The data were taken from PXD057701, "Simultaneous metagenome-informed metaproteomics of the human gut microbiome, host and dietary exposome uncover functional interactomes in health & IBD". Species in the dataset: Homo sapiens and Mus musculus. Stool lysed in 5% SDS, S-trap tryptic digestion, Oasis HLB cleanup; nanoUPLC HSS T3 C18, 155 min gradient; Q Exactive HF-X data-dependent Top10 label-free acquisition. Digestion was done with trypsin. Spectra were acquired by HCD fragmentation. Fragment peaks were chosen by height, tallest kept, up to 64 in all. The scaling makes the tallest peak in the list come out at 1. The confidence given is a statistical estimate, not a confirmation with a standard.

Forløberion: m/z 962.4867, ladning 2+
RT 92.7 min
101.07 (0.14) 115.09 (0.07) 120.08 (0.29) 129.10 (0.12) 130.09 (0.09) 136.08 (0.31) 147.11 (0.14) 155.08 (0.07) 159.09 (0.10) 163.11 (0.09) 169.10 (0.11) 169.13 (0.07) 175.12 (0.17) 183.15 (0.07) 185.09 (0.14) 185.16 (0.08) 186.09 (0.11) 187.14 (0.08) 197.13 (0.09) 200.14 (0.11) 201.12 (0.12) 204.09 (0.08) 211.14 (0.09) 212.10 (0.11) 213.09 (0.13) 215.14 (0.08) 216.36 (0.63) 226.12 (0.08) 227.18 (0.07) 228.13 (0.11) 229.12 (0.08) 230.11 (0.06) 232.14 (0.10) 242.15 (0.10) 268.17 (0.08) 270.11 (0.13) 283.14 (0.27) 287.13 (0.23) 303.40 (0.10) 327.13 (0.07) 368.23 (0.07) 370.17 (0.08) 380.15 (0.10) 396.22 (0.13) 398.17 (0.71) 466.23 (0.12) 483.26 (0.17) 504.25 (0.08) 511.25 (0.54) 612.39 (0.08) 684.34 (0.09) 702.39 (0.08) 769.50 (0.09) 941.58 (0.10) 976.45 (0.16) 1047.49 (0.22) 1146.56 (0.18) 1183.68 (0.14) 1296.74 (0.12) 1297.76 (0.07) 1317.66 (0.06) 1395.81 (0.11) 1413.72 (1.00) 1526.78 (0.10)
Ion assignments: 175.12 is y1 +R, 466.23 is y3 +YQ, 684.34 is y5 +AF, 976.45 is y7 +YE, 1047.49 is y8 +A, 1146.56 is y9 +V, 1413.72 is y12 +PAV, 1526.78 is y13 +L, 213.09 is b2 +DP, 270.11 is b3 +G, 398.17 is b4 +Q, 511.25 is b5 +L, 380.15 is b4-H2O, 185.09 is a2, 370.17 is a4, 483.26 is a5, 155.08 is int. PG, 169.10 is int. PA, 183.15 is int. LP-CO, 186.09 is int. GQ, 211.14 is int. LP, 242.15 is int. QL, 268.17 is int. PAV, 283.14 is int. PGQ, 396.22 is int. PGQL, 101.07 is Q immonium, 120.08 is F immonium, 136.08 is Y immonium
Putative peptide: DPGQLPAVVAYEAFYQR
Posterior probability: 0.99
Also possible: none
Molecular formula: C89H130N22O26 | Intensity explained: 60% | Cleavages seen: 10 of 16 | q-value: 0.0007 | From protein: NPC1-like intracellular cholesterol transporter 1 (Npc1l1, Q6T3U4) | Order not shown by the fragments: D1-P2, P6-V8, Y11-E12, A13-F14, Y15-Q16